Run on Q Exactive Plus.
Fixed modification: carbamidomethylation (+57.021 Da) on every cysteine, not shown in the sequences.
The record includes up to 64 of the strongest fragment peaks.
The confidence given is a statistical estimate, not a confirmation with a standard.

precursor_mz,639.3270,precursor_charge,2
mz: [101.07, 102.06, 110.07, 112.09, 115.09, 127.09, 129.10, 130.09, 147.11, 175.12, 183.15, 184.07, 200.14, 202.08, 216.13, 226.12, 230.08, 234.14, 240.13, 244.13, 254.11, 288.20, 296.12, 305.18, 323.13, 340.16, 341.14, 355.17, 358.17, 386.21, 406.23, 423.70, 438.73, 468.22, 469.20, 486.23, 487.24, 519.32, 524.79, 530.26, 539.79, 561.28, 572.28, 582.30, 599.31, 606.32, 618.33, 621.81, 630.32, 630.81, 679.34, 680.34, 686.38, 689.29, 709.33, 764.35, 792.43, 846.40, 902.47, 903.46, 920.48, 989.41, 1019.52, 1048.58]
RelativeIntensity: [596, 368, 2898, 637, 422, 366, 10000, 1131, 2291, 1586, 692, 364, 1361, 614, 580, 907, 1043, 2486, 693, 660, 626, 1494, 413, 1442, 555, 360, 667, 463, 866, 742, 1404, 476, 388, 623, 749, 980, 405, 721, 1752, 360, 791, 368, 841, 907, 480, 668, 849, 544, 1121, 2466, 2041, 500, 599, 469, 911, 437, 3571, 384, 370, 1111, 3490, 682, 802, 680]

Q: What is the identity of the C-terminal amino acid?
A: Residue: lysine (K).

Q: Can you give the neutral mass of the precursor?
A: In daltons, 1276.639, from (m/z − 1.00728) × 2.

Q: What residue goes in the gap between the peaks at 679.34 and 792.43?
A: The two peaks differ by 113.09; this matches leucine or isoleucine (L/I), residue mass 113.08.

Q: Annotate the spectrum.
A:
| m/z | ion |
|---|---|
| 147.11 | y1 +K |
| 234.14 | y2 +S |
| 305.18 | y3 +A |
| 406.23 | y4 +T |
| 519.32 | y5 +L |
| 679.34 | y6 +C |
| 792.43 | y7 +L |
| 920.48 | y8 +Q |
| 1048.58 | y9 +K |
| 524.79 | y9^2 |
| 582.30 | y10^2 +D |
| 230.08 | b2 +ND |
| 358.17 | b3 +K |
| 486.23 | b4 +Q |
| 599.31 | b5 +L |
| 487.24 | b8^2 +CLT |
| 129.10 | y1-18 |
| 130.09 | y1-17 |
| 216.13 | y2-18 |
| 902.47 | y8-18 |
| 903.46 | y8-17 |
| 340.16 | b3-18 |
| 341.14 | b3-17 |
| 468.22 | b4-18 |
| 469.20 | b4-17 |
| 202.08 | a2 |
| 630.32 | precursor-18^2 |
| 630.81 | precursor-17^2 |
| 244.13 | internal-DK |
| 101.07 | imm. Q |
| 680.34 | y6 13C |

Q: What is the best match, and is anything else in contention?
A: NDKQLCLTASK, near certain

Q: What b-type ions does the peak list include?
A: b2, b3, b4, b5 and b8.

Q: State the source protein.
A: Pre-mRNA-splicing factor CWC22 homolog (Cwc22, Q8C5N3), residues 246 to 256.